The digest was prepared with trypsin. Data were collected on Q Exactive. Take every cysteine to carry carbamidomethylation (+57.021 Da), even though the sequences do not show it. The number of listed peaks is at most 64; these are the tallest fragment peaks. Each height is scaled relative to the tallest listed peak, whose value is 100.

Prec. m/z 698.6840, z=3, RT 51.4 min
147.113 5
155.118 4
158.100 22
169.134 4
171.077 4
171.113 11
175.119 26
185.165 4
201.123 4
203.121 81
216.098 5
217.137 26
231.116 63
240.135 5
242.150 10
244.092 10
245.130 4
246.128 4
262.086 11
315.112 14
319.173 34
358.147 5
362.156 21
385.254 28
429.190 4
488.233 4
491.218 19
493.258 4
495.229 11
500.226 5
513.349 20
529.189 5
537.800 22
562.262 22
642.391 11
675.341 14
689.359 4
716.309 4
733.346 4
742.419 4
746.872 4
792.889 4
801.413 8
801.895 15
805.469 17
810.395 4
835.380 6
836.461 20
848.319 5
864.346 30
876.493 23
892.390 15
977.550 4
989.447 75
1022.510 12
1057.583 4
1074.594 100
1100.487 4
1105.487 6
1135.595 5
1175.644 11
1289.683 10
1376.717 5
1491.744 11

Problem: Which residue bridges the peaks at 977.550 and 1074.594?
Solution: It works out to 97.044, which fits proline (P) (residue mass 97.053).

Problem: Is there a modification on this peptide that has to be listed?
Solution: None.

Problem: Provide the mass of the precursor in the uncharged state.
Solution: The value is 2093.030 Da, the product of (m/z − 1.00728) and 3.

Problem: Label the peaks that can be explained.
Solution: y1+ +R 175.119, y3+ +PL 385.254, y4+ +K 513.349, y5+ +E 642.391, y7+ +AY 876.493, y8+ +T 977.550, y9+ +P 1074.594, y9++ 537.800, y10+ +T 1175.644, y11+ +N 1289.683, y12+ +S 1376.717, y13+ +D 1491.744, b2+ +MV 231.116, b3+ +M 362.156, y14-NH3++ 801.895, a2+ 203.121, int(NT) 216.098, int(MI-CO) 217.137, int(IQ) 242.150, int(QD) 244.092, int(MI) 245.130

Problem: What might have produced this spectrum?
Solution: MVMIQDSNTPTAYEKPLR
Probability: 99%